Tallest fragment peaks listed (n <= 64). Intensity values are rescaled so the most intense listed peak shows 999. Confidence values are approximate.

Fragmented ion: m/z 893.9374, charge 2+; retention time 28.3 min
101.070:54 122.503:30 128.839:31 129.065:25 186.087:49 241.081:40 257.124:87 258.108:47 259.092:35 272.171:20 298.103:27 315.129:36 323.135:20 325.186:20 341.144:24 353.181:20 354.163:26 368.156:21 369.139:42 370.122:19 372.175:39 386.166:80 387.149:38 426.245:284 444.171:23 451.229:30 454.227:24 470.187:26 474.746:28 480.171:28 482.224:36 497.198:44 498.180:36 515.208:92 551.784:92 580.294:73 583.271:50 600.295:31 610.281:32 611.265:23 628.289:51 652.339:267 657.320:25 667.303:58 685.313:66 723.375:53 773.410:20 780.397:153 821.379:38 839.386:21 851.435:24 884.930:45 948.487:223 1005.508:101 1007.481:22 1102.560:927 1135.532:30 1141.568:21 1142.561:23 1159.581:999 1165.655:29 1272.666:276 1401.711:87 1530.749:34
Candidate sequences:
  AGQEELGPGPAGAPEPGPR, confident
Elemental formula: C76H119N23O27
Calculated mass: 1785.8646 Da
Precursor mass error: -2.4 ppm
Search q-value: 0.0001
From protein: PGC-1 and ERR-induced regulator in muscle protein 1 (PERM1, Q5SV97)
Protein positions: 223-241
Protein's organism: Homo sapiens
Order not fixed by the main ion series: A1-G2, P14-E15, P16-G17, P18-R19
Fragment ions:
| m/z | ion |
|---|---|
| 272.171 | y2 |
| 426.245 | y4 |
| 652.339 | y6 |
| 723.375 | y7 |
| 780.397 | y8 |
| 851.435 | y9 |
| 948.487 | y10 |
| 474.746 | y10++ |
| 1005.508 | y11 |
| 1102.560 | y12 |
| 551.784 | y12++ |
| 1159.581 | y13 |
| 580.294 | y13++ |
| 1272.666 | y14 |
| 1401.711 | y15 |
| 1530.749 | y16 |
| 129.065 | b2 |
| 257.124 | b3 |
| 386.166 | b4 |
| 515.208 | b5 |
| 628.289 | b6 |
| 685.313 | b7 |
| 839.386 | b9 |
| 1007.481 | b11 |
| 1135.532 | b13 |
| 1141.568 | y13-H2O |
| 1142.561 | y13-NH3 |
| 368.156 | b4-H2O |
| 369.139 | b4-NH3 |
| 497.198 | b5-H2O |
| 498.180 | b5-NH3 |
| 610.281 | b6-H2O |
| 611.265 | b6-NH3 |
| 667.303 | b7-H2O |
| 821.379 | b9-H2O |
| 101.070 | a2 |
| 600.295 | a6 |
| 657.320 | a7 |
| 884.930 | precursor-H2O++ |
| 186.087 | GQ internal |
| 241.081 | EE-H2O internal |
| 258.108 | QE internal |
| 259.092 | EE internal |
| 315.129 | GQE internal |
| 325.186 | LGPG internal |
| 354.163 | EEL-H2O internal |
| 372.175 | EEL internal |
| 387.149 | QEE internal |
| 444.171 | GQEE internal |
| 451.229 | PGPAGA internal |

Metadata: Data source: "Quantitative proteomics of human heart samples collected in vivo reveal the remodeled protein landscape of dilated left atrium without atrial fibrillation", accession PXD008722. Organism of origin: Homo sapiens. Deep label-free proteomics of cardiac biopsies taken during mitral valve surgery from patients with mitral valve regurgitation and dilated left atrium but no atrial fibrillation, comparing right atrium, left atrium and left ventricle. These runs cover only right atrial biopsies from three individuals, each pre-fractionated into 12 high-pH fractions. Experimental condition: material: right atrium biopsy; clinical group: mitral valve regurgitation; fraction: 12. Protease for the digest: trypsin. Run on Q Exactive, fragmented with HCD.